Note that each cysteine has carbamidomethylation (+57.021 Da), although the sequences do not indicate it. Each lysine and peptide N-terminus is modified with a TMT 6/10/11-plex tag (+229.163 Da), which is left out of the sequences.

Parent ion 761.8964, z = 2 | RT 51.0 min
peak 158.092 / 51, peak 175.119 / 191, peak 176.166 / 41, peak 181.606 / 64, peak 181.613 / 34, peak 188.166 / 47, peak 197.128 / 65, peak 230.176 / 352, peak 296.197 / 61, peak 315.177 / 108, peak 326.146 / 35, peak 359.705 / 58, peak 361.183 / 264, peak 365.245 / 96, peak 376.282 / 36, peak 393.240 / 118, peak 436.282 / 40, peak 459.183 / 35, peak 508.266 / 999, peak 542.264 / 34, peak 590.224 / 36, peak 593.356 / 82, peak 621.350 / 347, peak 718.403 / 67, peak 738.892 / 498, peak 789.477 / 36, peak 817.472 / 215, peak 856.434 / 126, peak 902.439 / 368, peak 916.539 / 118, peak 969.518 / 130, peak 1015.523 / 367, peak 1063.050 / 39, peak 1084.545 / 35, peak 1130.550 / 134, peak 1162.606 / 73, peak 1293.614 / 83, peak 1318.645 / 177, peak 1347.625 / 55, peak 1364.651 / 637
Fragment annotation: 175.119 -> y1, 361.183 -> y3, 902.439 -> y8, 1015.523 -> y9, 1130.550 -> y10, 393.240 -> b1, 508.266 -> b2, 621.350 -> b3, 718.403 -> b4, 817.472 -> b5, 916.539 -> b6, 1162.606 -> b8, 158.092 -> y1-17, 459.183 -> y4-17, 590.224 -> y5-17, 365.245 -> a1, 593.356 -> a3, 789.477 -> a5, 197.128 -> internal PV, 296.197 -> internal PVV, 542.264 -> internal PVVMD
Candidates, best first:
1. YDIPVVMDS[Formyl]AR	high
Modified residues: formylation on S9; Formula: C64[13C]4H108N15[15N]O21S; Calculated monoisotopic mass: 1521.7700 Da; Cleavages seen: 8 of 10; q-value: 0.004; Protein match: Tryptophanase (tnaA, Q8XB34); Position in protein: 220-230; Organism: Escherichia coli; Neutral mass: 1521.778 Da

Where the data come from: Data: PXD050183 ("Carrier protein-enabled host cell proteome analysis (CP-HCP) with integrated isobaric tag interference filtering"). Sample species: Escherichia coli. The sample: strain: DH5-alpha; material: cell lysate digest; medium: LB broth. Digested with trypsin. Spectra were acquired by HCD fragmentation; the instrument was Orbitrap Fusion.